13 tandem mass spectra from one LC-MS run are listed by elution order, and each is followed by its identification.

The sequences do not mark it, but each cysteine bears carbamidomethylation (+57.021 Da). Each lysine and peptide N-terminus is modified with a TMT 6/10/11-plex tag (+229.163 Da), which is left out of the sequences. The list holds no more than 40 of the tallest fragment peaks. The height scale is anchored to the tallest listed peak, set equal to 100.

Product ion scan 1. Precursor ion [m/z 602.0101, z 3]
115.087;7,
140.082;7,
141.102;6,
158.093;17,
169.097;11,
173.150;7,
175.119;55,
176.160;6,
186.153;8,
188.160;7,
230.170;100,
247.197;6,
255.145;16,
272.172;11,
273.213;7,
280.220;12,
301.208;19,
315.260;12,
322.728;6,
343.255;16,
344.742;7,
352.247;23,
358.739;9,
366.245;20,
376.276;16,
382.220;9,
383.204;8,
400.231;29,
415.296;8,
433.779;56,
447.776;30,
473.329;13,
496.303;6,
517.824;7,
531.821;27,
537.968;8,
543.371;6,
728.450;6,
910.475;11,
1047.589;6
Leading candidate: KGSYPAINDQPR
Match probability: 0.99
Other possibilities: n/a
Peak identities: 158.09 -> y1-NH3, 175.12 -> y1, 230.17 -> intact tag, 255.15 -> y2-NH3, 272.17 -> y2, 322.73 -> b2++, 366.25 -> b3++, 382.22 -> y3-H2O, 383.20 -> y3-NH3, 400.23 -> y3, 447.78 -> b4++, 496.30 -> b5++, 531.82 -> b6++, 910.48 -> y8

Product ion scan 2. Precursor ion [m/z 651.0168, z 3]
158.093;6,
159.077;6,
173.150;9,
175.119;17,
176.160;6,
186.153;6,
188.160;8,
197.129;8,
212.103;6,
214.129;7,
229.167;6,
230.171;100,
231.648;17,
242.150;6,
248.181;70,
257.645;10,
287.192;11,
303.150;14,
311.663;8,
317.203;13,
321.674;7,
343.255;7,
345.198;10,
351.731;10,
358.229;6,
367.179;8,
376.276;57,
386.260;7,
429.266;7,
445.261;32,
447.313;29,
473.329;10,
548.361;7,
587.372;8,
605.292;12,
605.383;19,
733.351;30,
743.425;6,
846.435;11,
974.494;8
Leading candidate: SQCQIQVSADGTAK
Match probability: 0.99
Other possibilities: n/a
Peak identities: 230.17 -> intact tag, 317.20 -> b1, 376.28 -> y1, 445.26 -> b2, 447.31 -> y2, 548.36 -> y3, 587.37 -> y4-H2O, 605.29 -> b3, 605.38 -> y4, 733.35 -> b4, 846.44 -> b5, 974.49 -> b6

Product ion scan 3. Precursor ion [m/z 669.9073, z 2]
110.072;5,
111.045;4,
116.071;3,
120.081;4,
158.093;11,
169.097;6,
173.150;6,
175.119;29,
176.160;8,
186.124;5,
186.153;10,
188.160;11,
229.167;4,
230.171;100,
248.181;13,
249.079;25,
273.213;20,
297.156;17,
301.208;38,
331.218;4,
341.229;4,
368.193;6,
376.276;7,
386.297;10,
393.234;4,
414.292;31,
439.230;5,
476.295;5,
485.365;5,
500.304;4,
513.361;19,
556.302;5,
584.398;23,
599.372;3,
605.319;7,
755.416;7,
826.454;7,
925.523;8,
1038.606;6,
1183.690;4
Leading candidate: ALVAPAQAAAAR
Match probability: 0.90
Other possibilities: n/a
Peak identities: 158.09 -> y1-NH3, 169.10 -> int. AP, 175.12 -> y1, 230.17 -> intact tag, 273.21 -> a1, 297.16 -> int. PAQ, 301.21 -> b1, 368.19 -> int. APAQ, 386.30 -> a2, 414.29 -> b2, 439.23 -> int. PAQAA, 485.37 -> a3, 513.36 -> b3, 584.40 -> b4, 755.42 -> y8, 826.45 -> y9, 925.52 -> y10, 1038.61 -> y11

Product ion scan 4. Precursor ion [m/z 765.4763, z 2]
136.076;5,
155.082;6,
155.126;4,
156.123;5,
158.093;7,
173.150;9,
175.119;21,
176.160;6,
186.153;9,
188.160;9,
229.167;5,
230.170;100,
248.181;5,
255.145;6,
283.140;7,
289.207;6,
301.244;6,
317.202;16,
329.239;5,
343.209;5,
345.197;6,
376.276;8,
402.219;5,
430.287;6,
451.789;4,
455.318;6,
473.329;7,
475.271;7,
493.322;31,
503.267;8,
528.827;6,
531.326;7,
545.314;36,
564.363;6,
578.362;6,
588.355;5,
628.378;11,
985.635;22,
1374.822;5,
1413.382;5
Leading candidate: SIDKPGVLSR
Match probability: 0.99
Other possibilities: n/a
Peak identities: 158.09 -> y1-NH3, 175.12 -> y1, 230.17 -> intact tag, 289.21 -> a1, 317.20 -> b1, 430.29 -> b2, 493.32 -> y7++, 528.83 -> b6++, 531.33 -> y5, 545.31 -> b3, 578.36 -> b7++, 628.38 -> y6, 985.64 -> y7

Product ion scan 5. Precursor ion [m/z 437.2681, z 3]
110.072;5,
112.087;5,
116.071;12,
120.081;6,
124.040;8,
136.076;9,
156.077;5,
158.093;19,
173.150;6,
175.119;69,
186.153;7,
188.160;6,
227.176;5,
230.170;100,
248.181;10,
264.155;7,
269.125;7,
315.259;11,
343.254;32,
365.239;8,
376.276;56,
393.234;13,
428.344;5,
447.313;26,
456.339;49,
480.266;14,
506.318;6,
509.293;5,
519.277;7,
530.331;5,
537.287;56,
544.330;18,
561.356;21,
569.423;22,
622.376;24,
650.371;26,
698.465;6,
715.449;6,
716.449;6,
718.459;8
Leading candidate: YSGLVNAK
Match probability: 0.99
Other possibilities: n/a
Peak identities: 136.08 -> imm(Y), 230.17 -> intact tag, 365.24 -> a1, 376.28 -> y1, 393.23 -> b1, 447.31 -> y2, 480.27 -> b2, 509.29 -> a3, 519.28 -> b3-H2O, 537.29 -> b3, 544.33 -> y3-NH3, 561.36 -> y3, 622.38 -> a4, 650.37 -> b4

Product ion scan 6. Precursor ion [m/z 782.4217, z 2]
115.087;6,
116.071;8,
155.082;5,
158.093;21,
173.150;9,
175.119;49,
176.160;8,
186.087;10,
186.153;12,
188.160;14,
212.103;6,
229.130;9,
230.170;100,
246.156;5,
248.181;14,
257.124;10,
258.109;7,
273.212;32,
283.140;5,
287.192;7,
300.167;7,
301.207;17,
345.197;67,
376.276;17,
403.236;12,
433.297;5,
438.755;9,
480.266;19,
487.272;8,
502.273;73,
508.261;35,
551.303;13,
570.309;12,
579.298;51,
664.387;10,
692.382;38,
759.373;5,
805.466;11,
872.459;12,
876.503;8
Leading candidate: DYAIIAADANAAR
Match probability: 0.99
Other possibilities: n/a
Peak identities: 158.09 -> y1-NH3, 175.12 -> y1, 186.09 -> int. AN, 229.13 -> y2-NH3, 230.17 -> intact tag, 246.16 -> y2, 257.12 -> int. ANA, 258.11 -> int. AAD, 300.17 -> y3-NH3, 345.20 -> b1, 480.27 -> a2, 502.27 -> y5, 508.26 -> b2, 551.30 -> a3, 579.30 -> b3, 664.39 -> a4, 692.38 -> b4, 759.37 -> y8, 805.47 -> b5, 872.46 -> y9, 876.50 -> b6

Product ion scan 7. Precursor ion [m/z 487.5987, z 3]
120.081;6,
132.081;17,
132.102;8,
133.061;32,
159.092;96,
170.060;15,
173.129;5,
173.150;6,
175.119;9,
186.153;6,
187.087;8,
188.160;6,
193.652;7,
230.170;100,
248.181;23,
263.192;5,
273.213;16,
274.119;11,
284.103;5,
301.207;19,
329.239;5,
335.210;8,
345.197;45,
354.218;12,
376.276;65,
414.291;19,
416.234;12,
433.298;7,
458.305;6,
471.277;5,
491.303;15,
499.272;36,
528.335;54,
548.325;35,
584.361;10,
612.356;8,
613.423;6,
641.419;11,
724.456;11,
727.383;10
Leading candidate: DPGIDWGDK
Match probability: 0.99
Other possibilities: n/a
Peak identities: 159.09 -> imm(W), 230.17 -> intact tag, 345.20 -> b1, 376.28 -> y1, 471.28 -> a3, 491.30 -> y2, 499.27 -> b3, 548.33 -> y3, 584.36 -> a4, 612.36 -> b4, 727.38 -> b5

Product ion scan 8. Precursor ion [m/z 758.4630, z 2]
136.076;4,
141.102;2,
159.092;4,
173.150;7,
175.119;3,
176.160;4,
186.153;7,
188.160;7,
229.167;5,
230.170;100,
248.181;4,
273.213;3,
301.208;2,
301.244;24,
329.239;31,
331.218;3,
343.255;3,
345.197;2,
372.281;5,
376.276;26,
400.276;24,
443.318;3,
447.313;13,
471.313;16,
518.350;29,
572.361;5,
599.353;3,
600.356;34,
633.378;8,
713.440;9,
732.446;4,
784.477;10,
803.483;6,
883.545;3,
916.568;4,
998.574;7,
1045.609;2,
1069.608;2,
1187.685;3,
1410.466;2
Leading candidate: VAAELAVDAAK
Match probability: 0.99
Other possibilities: n/a
Peak identities: 230.17 -> intact tag, 301.24 -> a1, 329.24 -> b1, 372.28 -> a2, 376.28 -> y1, 400.28 -> b2, 443.32 -> a3, 447.31 -> y2, 471.31 -> b3, 518.35 -> y3, 572.36 -> a4, 600.36 -> b4, 633.38 -> y4, 713.44 -> b5, 732.45 -> y5, 784.48 -> b6, 803.48 -> y6, 883.55 -> b7, 916.57 -> y7, 998.57 -> b8, 1045.61 -> y8, 1069.61 -> b9, 1187.69 -> y10

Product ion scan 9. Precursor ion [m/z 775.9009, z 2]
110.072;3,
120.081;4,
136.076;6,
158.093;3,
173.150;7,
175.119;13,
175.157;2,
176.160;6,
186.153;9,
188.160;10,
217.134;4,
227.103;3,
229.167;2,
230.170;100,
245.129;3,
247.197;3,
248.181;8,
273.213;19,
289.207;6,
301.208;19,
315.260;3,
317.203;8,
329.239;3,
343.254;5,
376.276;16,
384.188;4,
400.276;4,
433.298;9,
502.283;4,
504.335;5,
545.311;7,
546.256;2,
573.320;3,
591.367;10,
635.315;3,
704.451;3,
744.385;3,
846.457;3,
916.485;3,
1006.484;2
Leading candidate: SLDLEEYAPER
Match probability: 0.90
Other possibilities: n/a
Peak identities: 136.08 -> imm(Y), 158.09 -> y1-NH3, 175.12 -> y1, 230.17 -> intact tag, 289.21 -> a1, 317.20 -> b1, 384.19 -> y3-NH3, 545.31 -> b3, 635.32 -> y5, 916.49 -> b6, 1006.48 -> y8
Likely also present: APFTEAISAGK, charge 2, m/z 775.45; its peaks: 376.28 -> y1, 433.30 -> y2, 504.34 -> y3, 591.37 -> y4, 704.45 -> y5, 846.46 -> b6

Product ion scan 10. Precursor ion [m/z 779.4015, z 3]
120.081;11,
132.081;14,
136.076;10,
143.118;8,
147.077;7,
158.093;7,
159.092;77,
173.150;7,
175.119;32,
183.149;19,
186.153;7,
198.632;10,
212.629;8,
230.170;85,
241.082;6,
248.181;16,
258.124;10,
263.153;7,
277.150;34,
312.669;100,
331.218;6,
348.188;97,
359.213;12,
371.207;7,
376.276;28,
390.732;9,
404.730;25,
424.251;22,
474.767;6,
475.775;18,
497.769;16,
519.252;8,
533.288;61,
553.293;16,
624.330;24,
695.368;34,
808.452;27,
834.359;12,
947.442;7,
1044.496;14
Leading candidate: GHEAALWAVQPLGEEAASDR
Match probability: 0.99
Other possibilities: n/a
Peak identities: 158.09 -> y1-NH3, 159.09 -> imm(W), 175.12 -> y1, 212.63 -> b2++, 230.17 -> intact tag, 258.12 -> int. WA, 277.15 -> b3++, 312.67 -> b4++, 348.19 -> b5++, 371.21 -> int. ALW, 404.73 -> b6++, 424.25 -> b2, 497.77 -> b7++, 519.25 -> y5, 533.29 -> b8++, 553.29 -> b3, 624.33 -> b4, 695.37 -> b5, 808.45 -> b6, 834.36 -> y8, 947.44 -> y9, 1044.50 -> y10

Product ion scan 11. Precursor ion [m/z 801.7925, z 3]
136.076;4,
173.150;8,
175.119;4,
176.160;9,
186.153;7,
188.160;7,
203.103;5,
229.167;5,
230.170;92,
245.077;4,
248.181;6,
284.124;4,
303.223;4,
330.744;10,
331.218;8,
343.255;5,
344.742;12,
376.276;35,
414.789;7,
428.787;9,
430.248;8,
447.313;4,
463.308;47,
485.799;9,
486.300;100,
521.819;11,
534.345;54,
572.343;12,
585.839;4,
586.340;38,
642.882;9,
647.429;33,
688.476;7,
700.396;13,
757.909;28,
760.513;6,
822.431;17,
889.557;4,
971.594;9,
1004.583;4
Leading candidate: TKPADAELDDELLASK
Match probability: 0.99
Other possibilities: n/a
Peak identities: 230.17 -> intact tag, 245.08 -> int. DE, 284.12 -> int. PAD, 303.22 -> a1, 331.22 -> b1, 344.74 -> b2++, 376.28 -> y1, 428.79 -> b4++, 463.31 -> y2, 486.30 -> b5++, 521.82 -> b6++, 534.35 -> y3, 586.34 -> b7++, 642.88 -> b8++, 647.43 -> y4, 688.48 -> b2, 700.40 -> b9++, 757.91 -> b10++, 760.51 -> y5, 822.43 -> b11++, 889.56 -> y6, 971.59 -> b5, 1004.58 -> y7

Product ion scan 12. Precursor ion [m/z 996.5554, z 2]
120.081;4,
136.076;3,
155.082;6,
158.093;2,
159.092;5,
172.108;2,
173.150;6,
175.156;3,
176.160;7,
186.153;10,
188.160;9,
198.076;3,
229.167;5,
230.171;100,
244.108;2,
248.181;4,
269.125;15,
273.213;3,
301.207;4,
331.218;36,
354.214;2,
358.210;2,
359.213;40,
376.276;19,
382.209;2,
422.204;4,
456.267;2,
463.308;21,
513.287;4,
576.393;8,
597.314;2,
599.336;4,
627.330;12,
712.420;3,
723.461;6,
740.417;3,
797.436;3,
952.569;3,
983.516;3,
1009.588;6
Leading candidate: EPGNLGWGTQFLSK
Match probability: 0.99
Other possibilities: n/a
Peak identities: 120.08 -> imm(F), 155.08 -> int. PG, 159.09 -> imm(W), 230.17 -> intact tag, 244.11 -> int. GW, 269.13 -> int. PGN, 331.22 -> a1, 359.21 -> b1, 376.28 -> y1, 382.21 -> int. PGNL, 456.27 -> b2, 463.31 -> y2, 513.29 -> b3, 576.39 -> y3, 599.34 -> a4, 627.33 -> b4, 712.42 -> a5, 723.46 -> y4, 740.42 -> b5, 797.44 -> b6, 952.57 -> y6, 983.52 -> b7, 1009.59 -> y7

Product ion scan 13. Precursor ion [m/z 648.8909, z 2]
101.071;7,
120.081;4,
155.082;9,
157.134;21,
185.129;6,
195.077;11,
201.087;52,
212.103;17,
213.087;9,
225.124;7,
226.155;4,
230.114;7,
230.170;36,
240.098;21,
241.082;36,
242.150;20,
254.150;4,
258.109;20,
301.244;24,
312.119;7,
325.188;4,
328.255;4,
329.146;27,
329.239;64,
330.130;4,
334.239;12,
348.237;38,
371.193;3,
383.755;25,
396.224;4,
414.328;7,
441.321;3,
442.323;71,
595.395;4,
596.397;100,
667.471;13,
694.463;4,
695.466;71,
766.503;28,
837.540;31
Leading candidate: VLPGVAALQEA
Match probability: 0.99
Other possibilities: n/a
Peak identities: 101.07 -> imm(Q), 155.08 -> int. PG, 157.13 -> int. AL-CO, 185.13 -> int. AL, 201.09 -> y2-H2O, 230.11 -> int. QE-CO, 230.17 -> intact tag, 240.10 -> int. QE-H2O, 242.15 -> int. LQ, 254.15 -> int. PGV, 258.11 -> int. QE, 301.24 -> a1, 325.19 -> int. PGVA, 329.15 -> y3-H2O, 329.24 -> b1, 330.13 -> y3-NH3, 371.19 -> int. LQE, 396.22 -> int. PGVAA, 414.33 -> a2, 442.32 -> b2, 596.40 -> b4, 667.47 -> a5, 695.47 -> b5, 766.50 -> b6, 837.54 -> b7

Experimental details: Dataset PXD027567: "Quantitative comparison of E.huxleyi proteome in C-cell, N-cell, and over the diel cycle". The sample was taken from Emiliania huxleyi. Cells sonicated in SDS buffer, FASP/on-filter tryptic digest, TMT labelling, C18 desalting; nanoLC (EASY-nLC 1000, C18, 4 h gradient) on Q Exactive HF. Protein digestion was performed with trypsin. For these measurements the instrument was Q Exactive HF and fragmentation was done by HCD.